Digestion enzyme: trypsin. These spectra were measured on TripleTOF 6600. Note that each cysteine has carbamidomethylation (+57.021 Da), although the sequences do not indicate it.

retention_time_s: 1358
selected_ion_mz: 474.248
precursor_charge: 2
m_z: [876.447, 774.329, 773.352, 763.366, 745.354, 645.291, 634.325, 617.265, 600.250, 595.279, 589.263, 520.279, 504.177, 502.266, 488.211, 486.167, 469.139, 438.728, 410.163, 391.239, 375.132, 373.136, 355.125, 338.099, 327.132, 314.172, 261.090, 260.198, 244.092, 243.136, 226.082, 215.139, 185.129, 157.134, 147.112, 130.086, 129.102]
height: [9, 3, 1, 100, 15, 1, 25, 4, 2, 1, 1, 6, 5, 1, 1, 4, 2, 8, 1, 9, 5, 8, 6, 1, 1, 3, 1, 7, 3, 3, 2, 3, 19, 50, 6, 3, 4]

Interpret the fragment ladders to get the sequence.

At charge 2+, a precursor m/z of 474.248 gives a neutral mass of 946.481 Da.

Beginning at water plus a proton (19.018), read the y ions from the C-terminus:
y1 147.112: +128.094 = K
y2 260.198: +113.086 = L/I
y3 391.239: +131.041 = M
y4 520.279: +129.040 = E
y5 634.325: +114.046 = N
y6 763.366: +129.041 = E
y7 876.447: +113.081 = L/I
Last y ion to MH+: 71.04 = A

In the b series, reading runs from the N-terminus and begins at a proton (1.007):
b2 185.129: +184.122 = a mass that would fit A + L/I
b3 314.172: +129.043 = E

The matching peptide is ALENEMLK; 946.479 Da is its calculated mass. The mass differences alone cannot distinguish L from I.

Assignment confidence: firm, 99%
Annotation: 129.10 [y1-H2O] | 130.09 [y1-NH3] | 147.11 [y1] | 157.13 [a2] | 185.13 [b2] | 215.14 [internal LE-CO] | 226.08 [internal EN-H2O] | 243.14 [internal LE] | 244.09 [internal EN] | 260.20 [y2] | 261.09 [internal EM] | 314.17 [b3] | 355.13 [internal ENE-H2O] | 373.14 [internal ENE] | 375.13 [internal NEM] | 391.24 [y3] | 438.73 [y7^2] | 502.27 [y4-H2O] | 504.18 [internal ENEM] | 520.28 [y4] | 634.33 [y5] | 745.35 [y6-H2O] | 763.37 [y6] | 876.45 [y7]